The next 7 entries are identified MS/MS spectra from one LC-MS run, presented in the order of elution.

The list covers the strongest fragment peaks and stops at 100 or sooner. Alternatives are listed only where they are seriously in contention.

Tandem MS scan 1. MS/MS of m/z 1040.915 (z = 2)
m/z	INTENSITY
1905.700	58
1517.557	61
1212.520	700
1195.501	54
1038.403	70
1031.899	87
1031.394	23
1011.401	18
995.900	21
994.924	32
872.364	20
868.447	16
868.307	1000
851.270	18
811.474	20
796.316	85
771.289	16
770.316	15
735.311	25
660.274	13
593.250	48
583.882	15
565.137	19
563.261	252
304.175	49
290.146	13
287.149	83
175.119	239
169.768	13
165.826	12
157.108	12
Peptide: FRC[+57.0215]EC[+57.0215]DPGWHGDLC[+57.0215]DR picked at isotope +1 (0.99)
Share of listed intensity explained: 88% | From protein: EGF-like domain-containing protein (NEMVEDRAFT_v1g240820, A7RUQ1) | Neutral mass: 2079.815 Da (M+1 peak)
Identified fragments:
  868.307 b6
  1212.520 y10
  563.261 y4
  175.119 y1
  1031.899 parent-NH3^2+
  287.149 b2-NH3
  1517.557 b12
  1905.700 b15
  1195.501 y10-NH3
  304.175 b2
  593.250 b4
  735.311 y6
  872.364 y7
  565.137 int C[+57.0215]EC[+57.0215]D
  660.274 y5-H2O
  290.146 y2
  157.108 y1-H2O

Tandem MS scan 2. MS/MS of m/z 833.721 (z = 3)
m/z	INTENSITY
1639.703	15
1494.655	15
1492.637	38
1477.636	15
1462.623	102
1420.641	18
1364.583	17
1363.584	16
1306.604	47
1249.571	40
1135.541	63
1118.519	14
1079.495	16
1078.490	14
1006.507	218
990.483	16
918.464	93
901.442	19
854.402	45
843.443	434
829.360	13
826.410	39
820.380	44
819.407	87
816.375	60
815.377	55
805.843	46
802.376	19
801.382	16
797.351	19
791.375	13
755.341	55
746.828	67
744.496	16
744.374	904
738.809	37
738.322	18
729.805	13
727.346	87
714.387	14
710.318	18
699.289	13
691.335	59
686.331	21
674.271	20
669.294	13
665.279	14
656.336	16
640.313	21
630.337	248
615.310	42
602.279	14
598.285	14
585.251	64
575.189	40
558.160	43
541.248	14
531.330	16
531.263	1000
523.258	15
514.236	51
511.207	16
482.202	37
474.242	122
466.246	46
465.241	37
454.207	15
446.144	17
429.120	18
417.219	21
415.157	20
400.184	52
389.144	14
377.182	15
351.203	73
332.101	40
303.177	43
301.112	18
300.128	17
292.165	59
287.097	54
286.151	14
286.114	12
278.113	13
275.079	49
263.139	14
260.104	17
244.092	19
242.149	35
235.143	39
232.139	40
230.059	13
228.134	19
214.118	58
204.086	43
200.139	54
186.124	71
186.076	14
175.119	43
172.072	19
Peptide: YKDGNLQVC[+57.0215]NGNEYVNVGGNAGR picked at isotope +1 (0.99)
Share of listed intensity explained: 78% | From protein: Fibrinogen C-terminal domain-containing protein (NEMVEDRAFT_v1g221117, A7T1Y8) | Neutral mass: 2498.141 Da (M+1 peak)
Identified fragments:
  531.263 y6
  744.374 y8
  843.443 y9
  630.337 y7
  1006.507 y10
  474.242 y5
  918.464 b8
  819.407 b7
  727.346 y8-NH3
  186.124 int VN-CO
  746.828 b13^2+
  1135.541 y11
  292.165 b2
  691.335 b6
  214.118 int VN
  287.097 int DGN
  200.139 int NL-CO
  400.184 int DGNL
  514.236 y6-NH3
  275.079 int C[+57.0215]N
  1306.604 y13
  175.119 y1
  303.177 y3
  332.101 int C[+57.0215]NG
  232.139 y2
  1249.571 b11
  826.410 y9-NH3
  235.143 int YV-CO
  1492.637 b13
  242.149 int LQ
  417.219 y4
  415.157 int NGNE
  901.442 b8-NH3
  172.072 int GN
  244.092 int NE
  802.376 b7-NH3
  228.134 int NL
  738.322 b13-NH3^2+
  301.112 int GNE
  1420.641 y14
  1364.583 b12 M+1
  446.144 int C[+57.0215]NGN
  260.104 int VC[+57.0215]
  300.128 int GGNA
  801.382 b7-H2O
  1079.495 b9 M+1
  1363.584 b12
  377.182 int YVN
  1118.519 y11-NH3
  286.151 y3-NH3
  1078.490 b9
  263.139 int YV
  286.114 int NGN

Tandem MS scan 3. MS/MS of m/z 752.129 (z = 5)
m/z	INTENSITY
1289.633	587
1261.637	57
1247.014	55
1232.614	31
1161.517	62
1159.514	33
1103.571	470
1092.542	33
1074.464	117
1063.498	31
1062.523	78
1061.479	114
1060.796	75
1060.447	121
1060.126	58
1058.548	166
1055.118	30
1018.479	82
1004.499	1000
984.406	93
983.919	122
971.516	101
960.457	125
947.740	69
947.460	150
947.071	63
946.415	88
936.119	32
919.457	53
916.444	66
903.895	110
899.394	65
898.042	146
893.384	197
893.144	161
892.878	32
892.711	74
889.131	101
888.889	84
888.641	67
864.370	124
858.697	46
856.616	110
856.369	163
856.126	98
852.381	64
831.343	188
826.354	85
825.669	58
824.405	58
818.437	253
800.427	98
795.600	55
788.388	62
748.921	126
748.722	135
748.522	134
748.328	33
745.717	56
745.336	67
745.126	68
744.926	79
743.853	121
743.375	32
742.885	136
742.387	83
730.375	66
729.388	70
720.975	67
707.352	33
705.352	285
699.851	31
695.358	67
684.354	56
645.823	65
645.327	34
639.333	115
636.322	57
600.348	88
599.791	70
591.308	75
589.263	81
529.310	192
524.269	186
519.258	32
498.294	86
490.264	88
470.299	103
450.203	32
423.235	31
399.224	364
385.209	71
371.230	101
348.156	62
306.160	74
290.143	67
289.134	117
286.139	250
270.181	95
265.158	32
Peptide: WFDKPNQFTVSEDGHC[+57.0215]GVC[+57.0215]YEHTC[+57.0215]AEAPTVGR picked at isotope +2 (0.90)
Share of listed intensity explained: 21% | From protein: Choline/carnitine acyltransferase domain-containing protein (NEMVEDRAFT_v1g95805, A7RW65) | Neutral mass: 3755.609 Da (M+2 peak)
Identified fragments:
  529.310 y5
  831.343 y22^3+
  898.042 y24^3+
  748.722 parent-NH3^5+ M+2
  748.522 parent-NH3^5+ M+1
  748.921 parent-NH3^5+ M+3
  960.457 y9
  864.370 y23^3+
  983.919 y17^2+
  903.895 y16^2+
  800.427 y8
  600.348 y6
  306.160 a2
  599.791 y11^2+
  729.388 y7
  720.975 y19^3+
  916.444 b7
  899.394 b7-NH3
  947.071 y25^3+
  788.388 b6
  1060.126 y28^3+
  748.328 parent-NH3^5+
  265.158 y5^2+
  450.203 b7-NH3^2+
  1063.498 b8

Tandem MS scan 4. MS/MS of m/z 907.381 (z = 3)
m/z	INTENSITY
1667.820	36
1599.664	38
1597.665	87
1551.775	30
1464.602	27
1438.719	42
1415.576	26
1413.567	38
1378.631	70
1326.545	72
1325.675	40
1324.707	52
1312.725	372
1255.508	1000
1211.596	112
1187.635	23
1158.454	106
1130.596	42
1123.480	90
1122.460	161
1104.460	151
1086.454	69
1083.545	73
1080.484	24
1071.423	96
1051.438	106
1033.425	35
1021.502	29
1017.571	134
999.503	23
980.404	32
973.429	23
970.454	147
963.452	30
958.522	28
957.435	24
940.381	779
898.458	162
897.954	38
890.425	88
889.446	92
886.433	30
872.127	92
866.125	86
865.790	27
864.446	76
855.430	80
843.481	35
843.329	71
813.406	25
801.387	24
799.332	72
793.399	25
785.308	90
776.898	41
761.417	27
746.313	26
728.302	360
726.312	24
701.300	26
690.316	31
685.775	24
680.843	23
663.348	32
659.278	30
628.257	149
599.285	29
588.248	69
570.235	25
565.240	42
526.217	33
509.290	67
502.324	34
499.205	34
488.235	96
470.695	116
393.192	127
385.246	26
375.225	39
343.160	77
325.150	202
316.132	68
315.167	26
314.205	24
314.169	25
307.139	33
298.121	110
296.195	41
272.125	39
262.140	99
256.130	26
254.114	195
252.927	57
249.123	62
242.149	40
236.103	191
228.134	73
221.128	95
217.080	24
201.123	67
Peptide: MGSASTAASSEAAPSSAPSMPDYGDMSR picked at isotope +1 (0.90)
Share of listed intensity explained: 48% | From protein: K Homology domain-containing protein (NEMVEDRAFT_v1g244532, A7SDL7) | Neutral mass: 2719.121 Da (M+1 peak)
Identified fragments:
  1255.508 y11
  940.381 y8
  728.302 y6
  254.114 int EAA-H2O
  1104.460 b13-H2O
  628.257 y11^2+
  393.192 y3
  470.695 y8^2+
  298.121 int PSM-H2O
  1051.438 b12
  1158.454 y10
  1071.423 y9
  1597.665 y15
  343.160 int APSS
  1326.545 y12
  799.332 y15^2+
  843.329 y7
  588.248 b7-H2O
  316.132 int PSM
  565.240 y5
  272.125 int EAA
  1413.567 y13
  1033.425 b12-H2O
  980.404 b11
  659.278 b8-H2O
  746.313 b9-H2O
  256.130 int APS
  217.080 int SE

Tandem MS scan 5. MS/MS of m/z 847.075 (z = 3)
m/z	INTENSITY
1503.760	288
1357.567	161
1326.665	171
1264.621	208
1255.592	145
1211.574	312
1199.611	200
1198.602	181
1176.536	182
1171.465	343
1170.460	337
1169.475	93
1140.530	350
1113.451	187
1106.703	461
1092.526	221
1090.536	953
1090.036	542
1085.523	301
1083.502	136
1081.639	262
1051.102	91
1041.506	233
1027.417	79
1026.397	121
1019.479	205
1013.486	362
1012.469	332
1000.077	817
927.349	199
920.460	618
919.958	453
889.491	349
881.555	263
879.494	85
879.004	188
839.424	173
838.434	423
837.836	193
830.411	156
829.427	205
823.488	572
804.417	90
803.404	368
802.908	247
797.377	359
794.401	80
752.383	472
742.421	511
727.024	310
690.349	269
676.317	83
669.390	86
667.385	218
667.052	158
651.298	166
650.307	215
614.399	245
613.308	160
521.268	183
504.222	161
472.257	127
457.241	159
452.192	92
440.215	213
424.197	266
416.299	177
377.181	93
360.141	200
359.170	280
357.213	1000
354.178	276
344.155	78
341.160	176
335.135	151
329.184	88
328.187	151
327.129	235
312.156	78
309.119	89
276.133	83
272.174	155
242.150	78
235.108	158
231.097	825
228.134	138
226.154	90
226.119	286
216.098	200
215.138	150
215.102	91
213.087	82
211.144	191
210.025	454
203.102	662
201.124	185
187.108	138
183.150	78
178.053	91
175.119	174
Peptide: TEEPGWYATPEEMKFPNDRLK picked at isotope +1 (0.99)
Share of listed intensity explained: 36% | From protein: Uncharacterized protein (NEMVEDRAFT_v1g206996, A7S577) | Neutral mass: 2538.203 Da (M+1 peak)
Identified fragments:
  1090.536 y18^2+ M+1
  231.097 b2
  203.102 a2
  920.460 y15^2+ M+1
  1090.036 y18^2+
  742.421 y6
  752.383 y12^2+
  919.958 y15^2+
  838.434 y14^2+
  803.404 y13^2+ M+1
  889.491 y7
  727.024 y18^3+
  1503.760 y12
  359.170 int FPN
  802.908 y13^2+
  327.129 int PND
  1041.506 y17^2+
  829.427 y14-H2O^2+
  360.141 b3
  416.299 y3
  341.160 int PGW
  504.222 int PGWY
  213.087 b2-H2O
  794.401 y13-NH3^2+

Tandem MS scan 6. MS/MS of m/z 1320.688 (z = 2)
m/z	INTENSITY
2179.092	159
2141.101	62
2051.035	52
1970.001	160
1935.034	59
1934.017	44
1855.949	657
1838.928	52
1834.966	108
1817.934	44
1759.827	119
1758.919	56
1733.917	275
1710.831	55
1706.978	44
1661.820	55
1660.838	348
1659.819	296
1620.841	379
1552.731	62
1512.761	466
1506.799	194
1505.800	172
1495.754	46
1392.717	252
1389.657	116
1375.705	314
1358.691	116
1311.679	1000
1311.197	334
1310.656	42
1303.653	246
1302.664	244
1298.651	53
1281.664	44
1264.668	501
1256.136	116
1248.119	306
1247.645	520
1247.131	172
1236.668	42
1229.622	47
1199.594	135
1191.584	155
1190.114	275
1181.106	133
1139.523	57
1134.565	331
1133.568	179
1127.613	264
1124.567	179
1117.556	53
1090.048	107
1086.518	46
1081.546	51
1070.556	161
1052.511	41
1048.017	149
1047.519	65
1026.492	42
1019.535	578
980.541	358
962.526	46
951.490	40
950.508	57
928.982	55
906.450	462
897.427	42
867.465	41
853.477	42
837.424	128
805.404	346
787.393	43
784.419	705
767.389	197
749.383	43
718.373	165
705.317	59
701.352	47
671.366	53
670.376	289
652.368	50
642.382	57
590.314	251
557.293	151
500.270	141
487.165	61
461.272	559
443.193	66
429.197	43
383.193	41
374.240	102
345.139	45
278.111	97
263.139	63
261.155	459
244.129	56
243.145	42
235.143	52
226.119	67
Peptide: LKEEGLNPVFHQLDITSQESINK picked at isotope +1 (0.95)
Share of listed intensity explained: 76% | From protein: carbonyl reductase (NADPH) (NEMVEDRAFT_v1g238099, A7RGK5) | Neutral mass: 2639.361 Da (M+1 peak)
Identified fragments:
  1311.679 parent-NH3^2+
  784.419 b7
  1855.949 y16
  1019.535 y9
  461.272 y4
  1247.645 y11
  1264.668 b11
  1512.761 y13
  906.450 y8
  261.155 y2
  1620.841 b14
  980.541 b9
  805.404 y7
  1134.565 y10
  1375.705 y12
  1659.819 y14
  670.376 b6
  1733.917 b15
  1190.114 b21^2+
  1127.613 b10
  1392.717 b12
  590.314 y5
  767.389 b7-NH3
  1506.799 b13 M+1
  1133.568 b20^2+
  1124.567 b20-H2O^2+
  1505.800 b13
  1247.131 b22^2+
  718.373 y6
  1070.556 y19^2+
  1970.001 y17
  2179.092 b19
  557.293 b5
  500.270 b4
  1199.594 y21^2+
  1181.106 b21-H2O^2+
  1358.691 y12-NH3
  1834.966 b16
  1090.048 b19^2+
  374.240 y3
  642.382 a6
  244.129 y2-NH3
  1838.928 y16-NH3
  1081.546 b19-NH3^2+
  652.368 b6-H2O
  701.352 y6-NH3
  962.526 b9-H2O
  345.139 int SQE
  1817.934 b16-NH3
  429.197 int EEGL
  787.393 y7-H2O
  1236.668 a11
  243.145 y2-H2O
  867.465 b15^2+

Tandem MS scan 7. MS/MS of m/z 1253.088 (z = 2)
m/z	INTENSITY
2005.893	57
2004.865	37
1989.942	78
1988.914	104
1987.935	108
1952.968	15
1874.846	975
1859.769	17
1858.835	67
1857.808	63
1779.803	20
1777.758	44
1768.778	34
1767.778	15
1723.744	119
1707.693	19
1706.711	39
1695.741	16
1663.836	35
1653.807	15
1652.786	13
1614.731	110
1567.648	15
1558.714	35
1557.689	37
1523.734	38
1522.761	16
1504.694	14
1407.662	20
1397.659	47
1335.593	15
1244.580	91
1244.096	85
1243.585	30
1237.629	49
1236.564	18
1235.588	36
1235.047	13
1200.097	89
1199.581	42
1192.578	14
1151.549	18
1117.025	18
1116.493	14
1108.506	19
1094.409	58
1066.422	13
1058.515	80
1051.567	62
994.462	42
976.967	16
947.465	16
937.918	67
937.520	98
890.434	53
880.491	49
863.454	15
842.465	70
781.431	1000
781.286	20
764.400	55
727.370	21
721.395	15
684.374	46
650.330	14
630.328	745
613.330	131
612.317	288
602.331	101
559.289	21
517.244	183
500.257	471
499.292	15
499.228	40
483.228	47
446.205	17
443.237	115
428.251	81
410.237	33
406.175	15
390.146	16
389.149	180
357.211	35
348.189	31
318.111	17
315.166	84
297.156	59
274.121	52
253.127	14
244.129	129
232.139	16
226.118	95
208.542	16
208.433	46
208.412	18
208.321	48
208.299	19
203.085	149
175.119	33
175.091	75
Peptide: AMADKLPYGC[+57.0215]C[+57.0215]WNGVPAIGPNGR picked at isotope +1 (0.99)
Share of listed intensity explained: 79% | From protein: ShKT domain-containing protein (NEMVEDRAFT_v1g241766, A7RZH9) | Neutral mass: 2504.161 Da (M+1 peak)
Identified fragments:
  781.431 y8
  1874.846 y17
  630.328 b6
  500.257 y5
  612.317 b6-H2O
  517.244 b5
  389.149 b4
  203.085 b2
  613.330 y6
  244.129 int DK
  1723.744 b15
  443.237 y4
  1614.731 y15
  1987.935 y18
  602.331 a6
  937.520 y10
  1244.096 parent-NH3^2+
  315.166 int ADK
  428.251 int ADKL
  1058.515 y19^2+
  175.091 a2
  937.918 y17^2+
  1857.808 y17-NH3
  1051.567 y11
  764.400 y8-NH3
  890.434 b8
  274.121 b3
  880.491 y9
  1237.629 y12
  1397.659 y13
  483.228 y5-NH3
  684.374 y7
  1777.758 y16
  994.462 y18^2+
  499.228 b5-H2O
  1706.711 b15-NH3
  1557.689 y14
  357.211 int DKL
  175.119 y1
  1243.585 parent-H2O^2+
  727.370 b7
  1151.549 y21^2+
  318.111 int MAD
  446.205 int MADK
  232.139 y2
  947.465 b9
  1695.741 a15
  1567.648 b13

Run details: This one is from Nematostella vectensis. Peptides were produced with trypsin as the protease. Note that the data were acquired on Q Exactive with HCD fragmentation.